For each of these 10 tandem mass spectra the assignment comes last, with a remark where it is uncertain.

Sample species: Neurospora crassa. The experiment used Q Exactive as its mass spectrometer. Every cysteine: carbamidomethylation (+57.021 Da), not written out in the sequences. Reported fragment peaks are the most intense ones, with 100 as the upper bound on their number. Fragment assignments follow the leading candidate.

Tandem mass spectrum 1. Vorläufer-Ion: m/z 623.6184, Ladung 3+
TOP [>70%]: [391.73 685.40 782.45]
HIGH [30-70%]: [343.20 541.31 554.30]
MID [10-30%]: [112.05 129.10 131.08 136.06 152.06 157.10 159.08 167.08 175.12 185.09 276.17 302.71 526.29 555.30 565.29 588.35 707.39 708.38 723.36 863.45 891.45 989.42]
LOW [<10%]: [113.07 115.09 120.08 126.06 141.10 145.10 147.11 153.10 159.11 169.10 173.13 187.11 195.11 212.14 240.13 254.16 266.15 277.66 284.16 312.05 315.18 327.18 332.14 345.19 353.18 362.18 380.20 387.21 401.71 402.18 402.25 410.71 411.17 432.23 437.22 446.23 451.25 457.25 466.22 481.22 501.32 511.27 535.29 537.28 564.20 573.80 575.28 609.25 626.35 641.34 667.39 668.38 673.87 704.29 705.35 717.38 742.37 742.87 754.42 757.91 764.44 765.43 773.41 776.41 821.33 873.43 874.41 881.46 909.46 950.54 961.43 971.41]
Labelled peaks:
131.08 a2
141.10 PA-CO internal
157.10 PS-CO internal
159.08 b2
159.11 SV-CO internal
167.08 PS-H2O internal
169.10 PA internal
175.12 y1
185.09 PS internal
187.11 SV internal
195.11 PP internal
240.13 b3-H2O
266.15 PAP internal
284.16 PSV internal
343.20 y6(2+)
353.18 APPS internal
391.73 y7(2+)
402.25 y3
411.17 b8-H3PO4(2+)
501.32 y4
588.35 y5
667.39 y6-H2O
673.87 y13-H3PO4(2+)
685.40 y6
764.44 y7-H2O
765.43 y7-NH3
782.45 y7
821.33 b8-H3PO4
950.54 y9
989.42 b10-H3PO4
ID: GTVS(ph)GRNS(ph)PAPPSVLNR (low); or GT(ph)VSGRNS(ph)PAPPSVLNR (low)
The peaks do not settle the modification site.

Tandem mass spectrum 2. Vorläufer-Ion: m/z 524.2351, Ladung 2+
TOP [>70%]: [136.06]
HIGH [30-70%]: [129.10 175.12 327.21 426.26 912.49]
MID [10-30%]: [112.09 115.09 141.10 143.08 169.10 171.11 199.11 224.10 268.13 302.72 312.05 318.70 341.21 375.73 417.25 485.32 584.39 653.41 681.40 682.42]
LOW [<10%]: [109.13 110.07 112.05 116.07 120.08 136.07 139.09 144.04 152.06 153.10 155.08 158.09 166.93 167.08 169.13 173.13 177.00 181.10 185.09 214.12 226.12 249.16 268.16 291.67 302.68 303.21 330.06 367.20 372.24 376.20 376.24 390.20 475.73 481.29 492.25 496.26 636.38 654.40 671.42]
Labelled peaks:
112.09 immonium R-NH3
158.09 y1-NH3
171.11 a2
175.12 y1
181.10 b2-H2O
199.11 b2
268.13 b3-H3PO4
303.21 y2
367.20 b4-H3PO4
372.24 y3-H3PO4
376.20 y6-H3PO4(2+)
485.32 y4-H3PO4
584.39 y5-H3PO4
ID: TPS(ph)VLS(ph)KR (low); or T(ph)PSVLS(ph)KR (very low)
The peaks do not settle the modification site.

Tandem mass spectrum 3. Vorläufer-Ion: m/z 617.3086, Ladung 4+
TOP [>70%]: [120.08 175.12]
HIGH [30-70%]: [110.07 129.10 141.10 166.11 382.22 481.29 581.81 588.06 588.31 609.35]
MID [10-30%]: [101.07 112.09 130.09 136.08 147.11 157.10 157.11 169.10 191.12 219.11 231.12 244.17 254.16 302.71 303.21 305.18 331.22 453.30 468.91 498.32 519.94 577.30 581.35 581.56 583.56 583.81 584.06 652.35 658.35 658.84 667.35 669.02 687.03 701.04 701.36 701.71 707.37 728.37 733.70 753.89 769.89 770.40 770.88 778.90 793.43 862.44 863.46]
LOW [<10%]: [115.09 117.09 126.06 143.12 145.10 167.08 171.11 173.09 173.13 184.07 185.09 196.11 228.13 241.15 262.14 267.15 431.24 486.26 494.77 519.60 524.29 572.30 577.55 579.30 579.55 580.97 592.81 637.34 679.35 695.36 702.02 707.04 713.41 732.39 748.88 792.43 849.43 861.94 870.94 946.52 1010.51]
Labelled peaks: -
ID: no reliable match

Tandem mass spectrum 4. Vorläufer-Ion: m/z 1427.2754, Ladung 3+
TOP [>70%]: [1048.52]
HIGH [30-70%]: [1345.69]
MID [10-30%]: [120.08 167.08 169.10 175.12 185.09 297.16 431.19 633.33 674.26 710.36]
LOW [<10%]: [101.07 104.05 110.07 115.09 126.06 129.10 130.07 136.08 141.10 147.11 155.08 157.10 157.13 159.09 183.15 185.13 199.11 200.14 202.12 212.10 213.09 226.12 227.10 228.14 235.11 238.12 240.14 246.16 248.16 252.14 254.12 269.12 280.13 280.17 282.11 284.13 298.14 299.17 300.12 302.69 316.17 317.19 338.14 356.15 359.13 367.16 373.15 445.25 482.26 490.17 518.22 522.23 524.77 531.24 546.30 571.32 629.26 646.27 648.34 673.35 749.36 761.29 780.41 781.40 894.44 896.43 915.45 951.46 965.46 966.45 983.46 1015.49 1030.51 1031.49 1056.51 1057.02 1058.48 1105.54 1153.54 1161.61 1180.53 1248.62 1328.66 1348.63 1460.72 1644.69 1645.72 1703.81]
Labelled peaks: -
ID: unidentified

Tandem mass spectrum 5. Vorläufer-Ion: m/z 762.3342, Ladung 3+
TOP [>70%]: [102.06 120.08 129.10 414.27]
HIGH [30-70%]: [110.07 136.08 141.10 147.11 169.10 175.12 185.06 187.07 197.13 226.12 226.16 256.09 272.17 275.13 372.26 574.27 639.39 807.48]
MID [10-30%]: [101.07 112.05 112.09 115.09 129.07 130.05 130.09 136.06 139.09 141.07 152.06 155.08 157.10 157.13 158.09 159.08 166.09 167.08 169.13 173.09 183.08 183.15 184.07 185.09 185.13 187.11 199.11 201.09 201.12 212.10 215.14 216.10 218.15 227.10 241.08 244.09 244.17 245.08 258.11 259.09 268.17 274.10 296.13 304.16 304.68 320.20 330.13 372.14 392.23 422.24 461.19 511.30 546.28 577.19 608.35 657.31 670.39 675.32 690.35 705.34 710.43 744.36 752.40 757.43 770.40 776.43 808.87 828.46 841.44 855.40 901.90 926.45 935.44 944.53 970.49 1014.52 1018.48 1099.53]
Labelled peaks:
101.07 immonium Q
102.06 immonium E
110.07 immonium H
129.10 y1-H2O
130.09 y1-NH3
136.08 immonium Y
147.11 y1
201.12 y2-NH3
218.15 y2
268.17 PVA internal
275.13 b2
320.20 y6(2+)
372.14 b3-H2O
414.27 y4
422.24 PQPV internal
461.19 b4
546.28 a5
574.27 b5
639.39 y6
657.31 b6-H2O
675.32 b6
807.48 y8
ID: HHDALTYS(ph)DNDEPAPQPVAK (moderate); or HHDALTY(ph)SDNDEPAPQPVAK (very low); or HHDALT(ph)YSDNDEPAPQPVAK (very low)
The peaks do not settle the modification site.

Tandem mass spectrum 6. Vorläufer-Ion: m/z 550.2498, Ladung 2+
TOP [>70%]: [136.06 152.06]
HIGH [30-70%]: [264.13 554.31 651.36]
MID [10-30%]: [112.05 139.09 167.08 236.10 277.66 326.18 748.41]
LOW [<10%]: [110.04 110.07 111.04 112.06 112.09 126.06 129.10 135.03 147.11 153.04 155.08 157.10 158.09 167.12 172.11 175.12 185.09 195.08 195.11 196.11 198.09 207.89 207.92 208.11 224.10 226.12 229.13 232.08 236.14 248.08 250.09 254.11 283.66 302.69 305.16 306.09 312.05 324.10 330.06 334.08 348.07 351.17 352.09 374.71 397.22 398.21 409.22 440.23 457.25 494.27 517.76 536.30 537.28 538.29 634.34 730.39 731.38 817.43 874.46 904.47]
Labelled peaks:
112.09 immonium R-NH3
157.10 a2
158.09 y1-NH3
167.08 b2-H2O
175.12 y1
185.09 b2
229.13 y5(2+)
254.11 b3-H3PO4
277.66 y6(2+)
324.10 a3
326.18 y7(2+)
334.08 b3-H2O
351.17 b4-H3PO4
352.09 b3
374.71 y8(2+)
409.22 y9-H3PO4(2+)
440.23 y5-NH3
457.25 y5
537.28 y6-NH3
538.29 y6-NH3 iso1
554.31 y6
634.34 y7-NH3
651.36 y7
731.38 y8-NH3
748.41 y8
817.43 y9-H3PO4
904.47 y10-H3PO4
ID: PSS(ph)PPPPGGAR (very high)
Formula: C44H71N14O17P; Share of listed intensity explained: 40%; Order not shown by the fragments: P1-S2, P7-A10

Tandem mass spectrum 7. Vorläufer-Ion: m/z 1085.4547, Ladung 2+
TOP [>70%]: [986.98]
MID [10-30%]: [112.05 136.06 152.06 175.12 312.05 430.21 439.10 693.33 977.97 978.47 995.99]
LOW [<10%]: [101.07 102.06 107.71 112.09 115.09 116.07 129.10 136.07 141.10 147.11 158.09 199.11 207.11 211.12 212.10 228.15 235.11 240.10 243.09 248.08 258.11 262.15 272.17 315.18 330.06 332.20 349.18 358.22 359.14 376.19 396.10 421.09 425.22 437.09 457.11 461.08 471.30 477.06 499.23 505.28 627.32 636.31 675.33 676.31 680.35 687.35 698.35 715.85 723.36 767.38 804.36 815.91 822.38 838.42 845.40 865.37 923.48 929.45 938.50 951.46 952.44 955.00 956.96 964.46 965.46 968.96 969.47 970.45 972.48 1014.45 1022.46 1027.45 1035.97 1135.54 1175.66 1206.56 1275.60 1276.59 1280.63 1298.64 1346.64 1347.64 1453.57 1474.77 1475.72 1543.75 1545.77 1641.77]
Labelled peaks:
102.06 immonium E
112.09 immonium R-NH3
136.07 immonium Y
158.09 y1-NH3
175.12 y1
211.12 b2-NH3
228.15 b2
262.15 y2
315.18 b3
425.22 y3
430.21 b4
499.23 b5-H3PO4
627.32 b6-H3PO4
636.31 y5
675.33 y6-H2O
676.31 y6-NH3
693.33 y6
698.35 b7-H3PO4
804.36 y7-H2O
822.38 y7
865.37 b8-H3PO4
1022.46 y9
1035.97 parent-H3PO4(2+)
1135.54 y10
1206.56 y11
1275.60 y12-H3PO4
1276.59 y12-H3PO4 iso1
1346.64 y13-H3PO4
1347.64 y13-H3PO4 iso1
ID: ARSDS(ph)KAS(ph)AIAEEGPNYSR via the M+1 peak (very high)
Formula: C82H135N27O38P2; Share of listed intensity explained: 28%; Order not shown by the fragments: A1-R2, S5-S8, A11-E12, P15-N16

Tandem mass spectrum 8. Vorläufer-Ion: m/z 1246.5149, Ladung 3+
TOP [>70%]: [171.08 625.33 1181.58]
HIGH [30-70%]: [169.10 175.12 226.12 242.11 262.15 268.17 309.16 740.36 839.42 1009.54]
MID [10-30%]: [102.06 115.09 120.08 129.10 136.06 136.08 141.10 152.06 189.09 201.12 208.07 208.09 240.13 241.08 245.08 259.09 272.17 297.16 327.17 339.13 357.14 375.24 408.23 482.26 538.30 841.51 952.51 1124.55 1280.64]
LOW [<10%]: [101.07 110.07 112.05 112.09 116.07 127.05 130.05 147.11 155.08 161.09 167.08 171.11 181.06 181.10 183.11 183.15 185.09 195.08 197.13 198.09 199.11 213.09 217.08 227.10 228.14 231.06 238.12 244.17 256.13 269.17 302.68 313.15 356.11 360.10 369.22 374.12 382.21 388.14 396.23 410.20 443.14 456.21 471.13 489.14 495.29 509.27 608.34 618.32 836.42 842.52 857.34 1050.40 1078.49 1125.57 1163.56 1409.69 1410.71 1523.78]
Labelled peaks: -
ID: not identified

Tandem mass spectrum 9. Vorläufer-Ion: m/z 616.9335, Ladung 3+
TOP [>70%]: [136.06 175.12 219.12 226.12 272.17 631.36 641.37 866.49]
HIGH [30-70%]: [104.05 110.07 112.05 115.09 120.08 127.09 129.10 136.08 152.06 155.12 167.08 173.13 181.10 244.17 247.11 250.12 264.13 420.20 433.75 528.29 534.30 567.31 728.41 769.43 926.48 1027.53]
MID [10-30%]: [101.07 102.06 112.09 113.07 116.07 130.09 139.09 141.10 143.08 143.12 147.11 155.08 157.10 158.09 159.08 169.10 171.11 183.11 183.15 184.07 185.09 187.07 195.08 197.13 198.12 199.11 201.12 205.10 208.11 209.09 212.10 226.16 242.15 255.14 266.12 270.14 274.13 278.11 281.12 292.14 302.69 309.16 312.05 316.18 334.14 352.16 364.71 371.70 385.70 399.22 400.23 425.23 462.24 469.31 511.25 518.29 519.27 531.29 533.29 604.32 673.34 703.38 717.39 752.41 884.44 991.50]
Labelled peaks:
102.06 immonium E
104.05 immonium M
112.09 immonium R-NH3
136.08 immonium Y
158.09 y1-NH3
175.12 y1
183.11 b2-CH4SO
219.12 a2
247.11 b2
270.14 b3-CH4SO
316.18 y5(2+)
334.14 b3
364.71 y6(2+)
399.22 y7-H3PO4(2+)
534.30 y4
631.36 y5
728.41 y6
926.48 y8-H3PO4
1027.53 y9-H3PO4
ID: M(ox)VSTGTMTES(ph)PPPVYR (high)
Formula: C75H122N19O29PS2; Share of listed intensity explained: 24%; Order not shown by the fragments: M1-V2, T4-S10, P13-Y15

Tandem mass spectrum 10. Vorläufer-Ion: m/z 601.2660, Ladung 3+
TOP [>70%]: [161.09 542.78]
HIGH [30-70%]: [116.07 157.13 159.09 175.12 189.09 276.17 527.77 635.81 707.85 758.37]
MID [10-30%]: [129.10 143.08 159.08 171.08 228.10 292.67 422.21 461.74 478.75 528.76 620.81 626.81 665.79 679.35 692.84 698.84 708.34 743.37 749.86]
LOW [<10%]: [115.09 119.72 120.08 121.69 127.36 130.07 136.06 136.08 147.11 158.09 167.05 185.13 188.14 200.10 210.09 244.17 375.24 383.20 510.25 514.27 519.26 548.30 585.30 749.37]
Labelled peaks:
157.13 AI-CO internal
158.09 y1-NH3
159.08 TG internal
159.09 immonium W
161.09 a2
171.08 b2-H2O
175.12 y1
185.13 AI internal
189.09 b2
292.67 y5-H3PO4(2+)
422.21 y8-H3PO4(2+)
478.75 y9-H3PO4(2+)
514.27 y10-H3PO4(2+)
542.78 y11-H3PO4(2+)
635.81 y12-H3PO4(2+)
679.35 y13-H3PO4(2+)
707.85 y14-H3PO4(2+)
708.34 y14-H3PO4(2+) iso1
758.37 y15-H3PO4(2+)
ID: TSTGSWGAIGSDRPSS(ph)R (low); or TSTGSWGAIGSDRPS(ph)SR (very low); or TSTGSWGAIGS(ph)DRPSSR (very low)
The peaks do not settle the modification site.